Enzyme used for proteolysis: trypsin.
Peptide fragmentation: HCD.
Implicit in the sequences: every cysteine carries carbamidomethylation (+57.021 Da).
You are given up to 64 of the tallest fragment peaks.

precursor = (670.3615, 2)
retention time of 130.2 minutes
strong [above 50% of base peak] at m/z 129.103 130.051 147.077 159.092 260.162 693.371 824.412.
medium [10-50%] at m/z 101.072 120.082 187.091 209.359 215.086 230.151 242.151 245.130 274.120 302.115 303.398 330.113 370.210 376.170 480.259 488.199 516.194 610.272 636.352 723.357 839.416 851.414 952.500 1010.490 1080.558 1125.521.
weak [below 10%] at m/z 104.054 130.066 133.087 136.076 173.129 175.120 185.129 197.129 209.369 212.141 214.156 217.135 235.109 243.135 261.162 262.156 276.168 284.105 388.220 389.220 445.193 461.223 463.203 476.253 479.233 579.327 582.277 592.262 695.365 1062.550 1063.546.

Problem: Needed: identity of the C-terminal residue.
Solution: Q, that is, glutamine.

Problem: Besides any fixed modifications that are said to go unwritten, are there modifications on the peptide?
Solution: None.

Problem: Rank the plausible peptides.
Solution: TKPFMSFIQLQ
How sure: 98%

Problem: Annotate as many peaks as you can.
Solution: 101.072 [immonium Q]; 104.054 [immonium M]; 120.082 [immonium F]; 130.051 [y1-NH3]; 147.077 [y1]; 212.141 [b2-H2O]; 230.151 [b2]; 242.151 [y2-H2O]; 243.135 [y2-NH3]; 260.162 [y2]; 370.210 [y3-H2O]; 376.170 [int PFM]; 388.220 [y3]; 389.220 [int FIQ]; 463.203 [int PFMS]; 476.253 [int SFIQ]; 479.233 [int MSFI]; 610.272 [int PFMSF]; 723.357 [int PFMSFI]; 839.416 [b7]; 952.500 [b8]; 1062.550 [b9-H2O]; 1063.546 [b9-H2O iso1]; 1080.558 [b9]